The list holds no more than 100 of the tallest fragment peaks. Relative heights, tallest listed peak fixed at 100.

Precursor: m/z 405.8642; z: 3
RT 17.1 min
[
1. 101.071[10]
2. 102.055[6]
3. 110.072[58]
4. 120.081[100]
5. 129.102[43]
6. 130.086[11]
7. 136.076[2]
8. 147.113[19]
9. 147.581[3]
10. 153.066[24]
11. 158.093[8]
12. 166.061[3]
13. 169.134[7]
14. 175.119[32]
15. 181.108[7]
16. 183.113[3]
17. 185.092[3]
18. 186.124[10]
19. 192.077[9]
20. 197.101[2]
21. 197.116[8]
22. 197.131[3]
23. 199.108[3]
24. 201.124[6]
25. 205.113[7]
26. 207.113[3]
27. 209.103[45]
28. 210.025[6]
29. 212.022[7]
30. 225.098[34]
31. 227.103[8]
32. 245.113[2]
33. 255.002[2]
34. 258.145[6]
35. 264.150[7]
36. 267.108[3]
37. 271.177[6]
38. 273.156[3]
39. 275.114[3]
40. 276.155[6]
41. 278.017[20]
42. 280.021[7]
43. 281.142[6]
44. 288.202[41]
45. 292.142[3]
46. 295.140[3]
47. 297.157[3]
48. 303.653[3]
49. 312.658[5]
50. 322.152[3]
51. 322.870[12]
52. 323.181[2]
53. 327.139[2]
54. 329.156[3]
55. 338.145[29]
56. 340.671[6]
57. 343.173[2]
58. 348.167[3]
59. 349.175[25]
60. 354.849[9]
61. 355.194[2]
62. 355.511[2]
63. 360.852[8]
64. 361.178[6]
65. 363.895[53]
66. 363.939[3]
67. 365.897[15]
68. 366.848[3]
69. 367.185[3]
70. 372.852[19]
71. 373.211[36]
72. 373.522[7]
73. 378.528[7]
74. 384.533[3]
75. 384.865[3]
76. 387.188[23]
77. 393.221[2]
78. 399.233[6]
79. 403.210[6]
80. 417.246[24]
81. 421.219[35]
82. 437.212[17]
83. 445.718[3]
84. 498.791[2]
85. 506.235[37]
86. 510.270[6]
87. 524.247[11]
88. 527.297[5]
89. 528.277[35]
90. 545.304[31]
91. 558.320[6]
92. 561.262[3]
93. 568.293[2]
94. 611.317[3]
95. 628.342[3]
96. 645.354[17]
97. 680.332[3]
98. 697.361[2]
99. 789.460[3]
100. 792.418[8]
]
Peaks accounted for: y1 at 175.119, y2 at 288.202, y3 at 417.246, y4 at 545.304, y4^2 at 273.156, b2 at 209.103, b3 at 338.145, b4 at 437.212, b5 at 524.247, y1-NH3 at 158.093, y2-NH3 at 271.177, y3-H2O at 399.233, y4-H2O at 527.297, y4-NH3 at 528.277, y4-H2O^2 at 264.150, y5-CH4SO at 628.342, b5-H2O at 506.235, b6-H2O^2 at 327.139, a2 at 181.108, precursor-CH4SO^3 at 384.533, Imm-Q at 101.071, Imm-E at 102.055, Imm-H at 110.072, precursor-CH4SO^3+i at 384.865
Best candidate: AHEVSM[Oxidation]QELR (confidence 99%)
Cleavages seen: 8 of 9 | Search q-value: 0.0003 | From protein: Myosin-14 (Myh14, Q6URW6) | Measured neutral mass: 1214.571 Da | Order not shown by the fragments: A1-H2
Probably co-isolated: HSPVFSGKPEK (3+, m/z 404.88): y1 at 147.113, b2 at 225.098, y2 at 276.155, b3 at 322.152, y3 at 373.211, b4 at 421.219, y5 at 558.320, y6 at 645.354

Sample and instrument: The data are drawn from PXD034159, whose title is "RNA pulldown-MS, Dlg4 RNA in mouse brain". Source species: Mus musculus. The sample: material: brain lysate; extract: RNA pulldown eluate (biotin elution). Digest: trypsin. The mass spectrometer used for acquisition was Q Exactive HF.